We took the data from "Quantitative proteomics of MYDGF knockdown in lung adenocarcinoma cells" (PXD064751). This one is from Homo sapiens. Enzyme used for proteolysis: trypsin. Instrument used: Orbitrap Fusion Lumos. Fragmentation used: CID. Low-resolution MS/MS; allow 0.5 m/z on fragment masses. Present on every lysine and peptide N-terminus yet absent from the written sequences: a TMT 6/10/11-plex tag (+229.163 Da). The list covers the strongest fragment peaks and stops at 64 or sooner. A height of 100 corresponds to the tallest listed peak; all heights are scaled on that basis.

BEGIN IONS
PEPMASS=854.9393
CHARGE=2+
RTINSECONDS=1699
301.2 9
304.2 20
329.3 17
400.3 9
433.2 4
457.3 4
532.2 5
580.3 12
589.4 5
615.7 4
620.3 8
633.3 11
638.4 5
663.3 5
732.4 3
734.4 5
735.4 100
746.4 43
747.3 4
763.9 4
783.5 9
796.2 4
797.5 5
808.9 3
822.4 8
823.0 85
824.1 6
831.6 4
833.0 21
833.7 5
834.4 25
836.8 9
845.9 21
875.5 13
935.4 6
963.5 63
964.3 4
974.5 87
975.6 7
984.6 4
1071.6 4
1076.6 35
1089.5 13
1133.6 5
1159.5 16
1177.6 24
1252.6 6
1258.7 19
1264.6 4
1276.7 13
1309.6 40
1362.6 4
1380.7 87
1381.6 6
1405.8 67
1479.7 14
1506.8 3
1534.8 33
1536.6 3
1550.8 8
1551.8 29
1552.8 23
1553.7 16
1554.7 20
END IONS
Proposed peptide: VAGM[+31.9898]DVELTVEER (fairly confident)
Theoretical neutral mass: 1707.8552 Da
Precursor mass error: +5.2 ppm
Source protein: 14-3-3 protein epsilon (YWHAE, P62258)
Position in protein: 30-42
Protein's organism: Homo sapiens
Order taken from the database: none
Peaks accounted for: 304.2: y2; 433.2: y3; 532.2: y4; 633.3: y5; 746.4: y6; 875.5: y7; 974.5: y8; 1089.5: y9; 1252.6: y10; 1309.6: y11; 1380.7: y12; 329.3: b1; 400.3: b2; 457.3: b3; 620.3: b4; 735.4: b5; 834.4: b6; 963.5: b7; 1076.6: b8; 1177.6: b9; 1276.7: b10; 1405.8: b11; 1534.8: b12; 1071.6: y9-H2O; 1362.6: y12-H2O; 1159.5: b9-H2O; 1258.7: b10-H2O; 301.2: a1; 935.4: a7; 1506.8: a12; 845.9: precursor-H2O++; 747.3: y6 13C; 975.6: y8 13C; 1381.6: y12 13C